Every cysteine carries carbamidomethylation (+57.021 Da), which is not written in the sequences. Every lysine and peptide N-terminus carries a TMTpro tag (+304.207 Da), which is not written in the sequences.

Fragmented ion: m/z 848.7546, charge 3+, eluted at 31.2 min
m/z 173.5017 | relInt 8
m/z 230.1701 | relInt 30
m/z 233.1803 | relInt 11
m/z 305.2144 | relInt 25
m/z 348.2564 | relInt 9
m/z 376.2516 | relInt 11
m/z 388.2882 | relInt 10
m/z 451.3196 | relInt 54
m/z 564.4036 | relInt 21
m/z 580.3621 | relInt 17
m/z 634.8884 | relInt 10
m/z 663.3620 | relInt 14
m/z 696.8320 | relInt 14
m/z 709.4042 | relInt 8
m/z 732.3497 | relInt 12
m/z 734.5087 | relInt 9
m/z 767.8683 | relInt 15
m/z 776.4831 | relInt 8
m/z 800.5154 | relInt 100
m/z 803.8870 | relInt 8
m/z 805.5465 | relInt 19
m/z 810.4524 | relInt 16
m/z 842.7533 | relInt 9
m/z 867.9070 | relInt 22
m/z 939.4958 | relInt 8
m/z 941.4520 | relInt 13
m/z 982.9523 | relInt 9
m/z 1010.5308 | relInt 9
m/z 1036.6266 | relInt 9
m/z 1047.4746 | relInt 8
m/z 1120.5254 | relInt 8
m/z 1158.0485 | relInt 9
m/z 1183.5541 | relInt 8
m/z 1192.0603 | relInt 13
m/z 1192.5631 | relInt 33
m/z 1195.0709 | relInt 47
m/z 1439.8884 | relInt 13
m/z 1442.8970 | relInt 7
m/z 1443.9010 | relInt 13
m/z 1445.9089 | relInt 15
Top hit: ASAEGREEEEAAAETEEK
Probability: 0.99
PTMs: only the fixed ones; Formula: C92[13C]14H172N24[15N]4O43; Error: -2.5 ppm; Share of listed intensity explained: 40%; Bond coverage: 10 of 17; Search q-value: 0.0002; Protein's organism: Rattus norvegicus; Residues the ladder does not order: S2-E4, G5-E10
Peak assignments: 451.3196 [y1], 305.2144 [tag ion], 867.9070 [b14(2+)], 580.3621 [y2], 810.4524 [y4], 767.8683 [b12(2+)], 663.3620 [b4], 696.8320 [b10(2+)], 941.4520 [y14(2+)], 732.3497 [b11(2+)], 376.2516 [b1], 842.7533 [precursor-H2O(3+)], 982.9523 [b16(2+)], 1010.5308 [y6], 348.2564 [a1], 1047.4746 [b17(2+)], 939.4958 [y5], 709.4042 [y3]

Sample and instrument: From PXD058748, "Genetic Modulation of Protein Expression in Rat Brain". The sample analysed here came from Rattus norvegicus. The sample: material: whole brain. Protease for the digest: trypsin. The spectra come from Orbitrap Fusion, and fragmentation was by HCD.